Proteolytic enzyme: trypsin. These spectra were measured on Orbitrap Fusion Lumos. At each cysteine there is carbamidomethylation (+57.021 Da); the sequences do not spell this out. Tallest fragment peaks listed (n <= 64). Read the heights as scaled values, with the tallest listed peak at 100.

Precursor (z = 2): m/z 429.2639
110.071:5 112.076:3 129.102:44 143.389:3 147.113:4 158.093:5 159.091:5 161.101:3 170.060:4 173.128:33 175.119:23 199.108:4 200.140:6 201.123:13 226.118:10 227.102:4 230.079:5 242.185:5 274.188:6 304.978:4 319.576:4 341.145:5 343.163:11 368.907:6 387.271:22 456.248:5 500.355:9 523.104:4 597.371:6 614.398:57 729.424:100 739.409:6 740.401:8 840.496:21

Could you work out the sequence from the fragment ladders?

Precursor: m/z 429.2639; charge: 2+; neutral mass: 856.513 Da.

y ladder from the C-terminus, baseline water + proton = 19.018:
y1 175.119: +156.101 = R
y2 274.188: +99.069 = V
y3 387.271: +113.083 = L/I
y4 500.355: +113.084 = L/I
y5 614.398: +114.043 = N
y6 729.424: +115.026 = D
What is left from the last y ion to MH+: 128.10 = K

It matches KDNILVR, which is 856.513 Da by calculation. Caveat: nothing in these steps tells L from I.

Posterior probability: 0.99
Fragment annotation:
| m/z | ion |
|---|---|
| 175.119 | y1 |
| 274.188 | y2 |
| 387.271 | y3 |
| 500.355 | y4 |
| 614.398 | y5 |
| 729.424 | y6 |
| 158.093 | y1-NH3 |
| 597.371 | y5-NH3 |
| 226.118 | b2-H2O |
| 227.102 | b2-NH3 |
| 341.145 | b3-NH3 |
| 230.079 | internal-DN |
| 343.163 | internal-DNI |
| 456.248 | internal-DNIL |